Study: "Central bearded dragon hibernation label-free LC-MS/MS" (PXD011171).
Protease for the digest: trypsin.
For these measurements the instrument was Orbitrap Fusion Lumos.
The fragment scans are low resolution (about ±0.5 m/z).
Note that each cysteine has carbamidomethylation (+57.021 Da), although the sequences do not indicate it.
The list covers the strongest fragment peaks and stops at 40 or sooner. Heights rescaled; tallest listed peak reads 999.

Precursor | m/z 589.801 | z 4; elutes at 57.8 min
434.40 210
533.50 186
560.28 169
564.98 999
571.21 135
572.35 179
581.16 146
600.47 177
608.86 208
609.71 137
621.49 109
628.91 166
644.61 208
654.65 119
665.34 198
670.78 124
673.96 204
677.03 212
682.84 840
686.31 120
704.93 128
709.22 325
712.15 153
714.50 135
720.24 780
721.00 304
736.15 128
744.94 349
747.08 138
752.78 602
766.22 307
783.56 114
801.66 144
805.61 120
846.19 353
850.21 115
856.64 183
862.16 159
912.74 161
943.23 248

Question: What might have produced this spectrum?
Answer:
1. TPLCGHCNSIIRGPFLVAMGR (prob. 0.95)

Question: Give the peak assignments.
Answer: 434.40 [y(4)+], 766.22 [y(14)++], 846.19 [y(15)++], 943.23 [y(17)++], 720.24 [y(19)+++], 752.78 [y(20)+++], 912.74 [b(16)++], 571.21 [b(10)++ or b(15)+++], 608.86 [y(11)++ or b(16)+++], 709.22 [y(13)++ or b(19)+++]